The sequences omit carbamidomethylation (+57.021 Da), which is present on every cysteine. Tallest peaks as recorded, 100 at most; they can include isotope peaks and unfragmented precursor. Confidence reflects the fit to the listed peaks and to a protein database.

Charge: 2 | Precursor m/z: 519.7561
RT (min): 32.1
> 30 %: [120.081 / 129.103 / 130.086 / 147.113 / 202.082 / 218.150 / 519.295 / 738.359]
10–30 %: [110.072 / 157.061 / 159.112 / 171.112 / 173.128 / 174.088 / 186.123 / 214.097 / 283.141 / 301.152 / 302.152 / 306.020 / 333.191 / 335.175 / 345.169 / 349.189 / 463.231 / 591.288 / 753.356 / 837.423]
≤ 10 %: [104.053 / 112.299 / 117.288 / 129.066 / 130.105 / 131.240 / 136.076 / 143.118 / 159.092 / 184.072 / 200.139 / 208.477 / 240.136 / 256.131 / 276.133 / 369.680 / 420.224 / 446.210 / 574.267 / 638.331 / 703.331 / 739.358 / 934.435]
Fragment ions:
| m/z | ion |
|---|---|
| 147.113 | y1 +K |
| 335.175 | y3 +GM |
| 463.231 | y4 +Q |
| 591.288 | y5 +Q |
| 738.359 | y6 +F |
| 369.680 | y6++ |
| 837.423 | y7 +V |
| 202.082 | b2 +NS |
| 301.152 | b3 +V |
| 129.103 | y1-H2O |
| 130.086 | y1-NH3 |
| 446.210 | y4-NH3 |
| 574.267 | y5-NH3 |
| 184.072 | b2-H2O |
| 283.141 | b3-H2O |
| 174.088 | a2 |
| 276.133 | internal-FQ |
| 104.053 | immonium M |
| 120.081 | immonium F |
| 130.105 | y1-H2O isotope |
| 739.358 | y6 isotope |
Peptide candidates:
* NSVFQQGMK: confident
Modifications: none
Bond coverage: 6 of 8
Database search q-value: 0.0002
Order not shown by the fragments: N1-S2, G7-M8

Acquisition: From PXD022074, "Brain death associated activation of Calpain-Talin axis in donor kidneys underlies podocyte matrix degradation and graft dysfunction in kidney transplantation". The sample analysed here came from Homo sapiens. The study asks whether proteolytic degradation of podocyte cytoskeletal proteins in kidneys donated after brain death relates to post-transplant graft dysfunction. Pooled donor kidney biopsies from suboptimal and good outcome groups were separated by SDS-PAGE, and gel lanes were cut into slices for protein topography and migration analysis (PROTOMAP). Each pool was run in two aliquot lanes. Sample details: run type: fraction series; material: kidney cortex biopsy, pooled; fraction: gel slice 12. Protein cleavage by trypsin. What were the spectra measured on? Q Exactive HF.